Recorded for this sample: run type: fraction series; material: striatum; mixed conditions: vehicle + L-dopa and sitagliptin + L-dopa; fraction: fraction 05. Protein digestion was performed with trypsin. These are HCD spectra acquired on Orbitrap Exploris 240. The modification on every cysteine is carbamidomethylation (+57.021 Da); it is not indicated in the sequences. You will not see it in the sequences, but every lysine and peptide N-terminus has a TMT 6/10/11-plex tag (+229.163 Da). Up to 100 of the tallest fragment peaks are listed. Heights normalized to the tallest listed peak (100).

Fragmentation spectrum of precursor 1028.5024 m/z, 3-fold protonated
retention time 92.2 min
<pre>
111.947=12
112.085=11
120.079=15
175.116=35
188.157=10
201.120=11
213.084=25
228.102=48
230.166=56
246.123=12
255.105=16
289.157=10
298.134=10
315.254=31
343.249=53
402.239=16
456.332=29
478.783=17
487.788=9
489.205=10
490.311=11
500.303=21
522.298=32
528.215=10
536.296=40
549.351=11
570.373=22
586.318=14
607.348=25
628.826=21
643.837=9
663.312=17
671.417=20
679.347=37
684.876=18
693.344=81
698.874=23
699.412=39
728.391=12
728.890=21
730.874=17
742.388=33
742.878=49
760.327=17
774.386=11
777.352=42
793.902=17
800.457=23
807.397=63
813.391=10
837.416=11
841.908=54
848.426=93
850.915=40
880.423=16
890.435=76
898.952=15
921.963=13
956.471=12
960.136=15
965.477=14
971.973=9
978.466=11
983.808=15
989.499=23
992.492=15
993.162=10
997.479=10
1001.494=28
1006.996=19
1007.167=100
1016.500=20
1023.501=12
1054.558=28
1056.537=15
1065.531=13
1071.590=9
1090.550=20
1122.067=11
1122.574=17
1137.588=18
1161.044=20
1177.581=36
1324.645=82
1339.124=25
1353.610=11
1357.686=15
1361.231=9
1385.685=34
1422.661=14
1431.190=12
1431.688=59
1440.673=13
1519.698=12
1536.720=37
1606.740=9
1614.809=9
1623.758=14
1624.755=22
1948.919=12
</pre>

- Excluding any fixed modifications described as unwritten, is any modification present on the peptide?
  Yes. Modification(s): oxidation on M8.

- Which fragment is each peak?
  parent-CH4SO 3+ = 1007.167, y11 = 1324.645, y7 = 890.435, whole tag = 230.166, b1 = 343.249, y6 = 777.352, b7 2+ = 536.296, b4 = 699.412, y13 = 1536.720, y10 = 1177.581, y1 = 175.116, a1 = 315.254, b2 = 456.332, b7-NH3 = 1054.558, b5 = 800.457, y8 = 989.499, b3 = 570.373, y14 isotope = 1624.755, a4 = 671.417, y9 = 1090.550, b10 2+ = 730.874, y5 = 663.312, y6-NH3 = 760.327, b6 2+ = 478.783, y3 = 402.239, b13 2+ = 880.423, Imm-F = 120.079, y14 = 1623.758, y17-CH4SO = 1948.919, y13-NH3 = 1519.698, b11 2+ = 774.386, Imm-R-NH3 = 112.085, b15 2+ = 997.479, y2 = 289.157, internal LNTC = 489.205, b7 = 1071.590, y14-NH3 = 1606.740

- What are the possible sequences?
  LLNETRDM[+15.9949]LESPDFSTVLNTCLNR (0.99)

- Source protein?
  Peroxisomal biogenesis factor 3 (Pex3, Q9QXY9), residues 262 to 285.

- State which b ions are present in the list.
  b1, b2, b3, b4, b5, b6, b7, b10, b11, b13 and b15.